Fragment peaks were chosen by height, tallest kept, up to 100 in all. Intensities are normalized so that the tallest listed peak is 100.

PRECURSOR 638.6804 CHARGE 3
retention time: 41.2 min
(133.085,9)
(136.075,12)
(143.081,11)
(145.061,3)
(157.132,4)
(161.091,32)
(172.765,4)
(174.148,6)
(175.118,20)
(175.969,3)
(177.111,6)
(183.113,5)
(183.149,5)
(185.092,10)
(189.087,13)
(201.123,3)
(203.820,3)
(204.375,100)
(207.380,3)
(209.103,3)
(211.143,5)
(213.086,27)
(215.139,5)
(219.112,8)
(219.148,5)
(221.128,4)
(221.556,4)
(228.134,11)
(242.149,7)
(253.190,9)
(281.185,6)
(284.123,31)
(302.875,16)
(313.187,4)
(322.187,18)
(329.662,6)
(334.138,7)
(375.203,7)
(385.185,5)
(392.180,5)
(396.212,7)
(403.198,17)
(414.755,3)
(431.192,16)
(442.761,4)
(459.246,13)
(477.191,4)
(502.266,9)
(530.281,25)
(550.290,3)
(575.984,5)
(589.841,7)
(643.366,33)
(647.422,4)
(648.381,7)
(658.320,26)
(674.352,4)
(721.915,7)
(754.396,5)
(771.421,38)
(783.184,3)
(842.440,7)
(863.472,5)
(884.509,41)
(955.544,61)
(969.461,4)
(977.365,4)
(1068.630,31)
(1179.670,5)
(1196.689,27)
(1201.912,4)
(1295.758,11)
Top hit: TSPDAFVQIALQLAHFR
Posterior probability: 99%
PTMs: none | Explained intensity: 63% | Bond coverage: 13 of 16 | Species: Mus musculus | Precursor neutral mass: 1913.019 Da | Order not fixed by the main ion series: T1-S2, P3-A5
Peak labels: 175.118 y1+ | 322.187 y2+ | 459.246 y3+ | 530.281 y4+ | 643.366 y5+ | 771.421 y6+ | 884.509 y7+ | 442.761 y7++ | 955.544 y8+ | 1068.630 y9+ | 1196.689 y10+ | 1295.758 y11+ | 648.381 y11++ | 721.915 y12++ | 863.472 y15++ | 575.984 y15+++ | 189.087 b2+ | 754.396 y6-NH3+ | 1179.670 y10-NH3+ | 161.091 a2+ | 185.092 internal-SP | 209.103 internal-AH | 213.086 internal-PD | 219.112 internal-AF | 228.134 internal-VQ | 242.149 internal-QI | 284.123 internal-PDA | 313.187 internal-QIA | 334.138 internal-DAF | 375.203 internal-FVQ | 431.192 internal-PDAF | 658.320 internal-PDAFVQ

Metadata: Sample origin: Mus musculus. Proteins were proteolysed with trypsin. Run on Q Exactive, fragmented with HCD.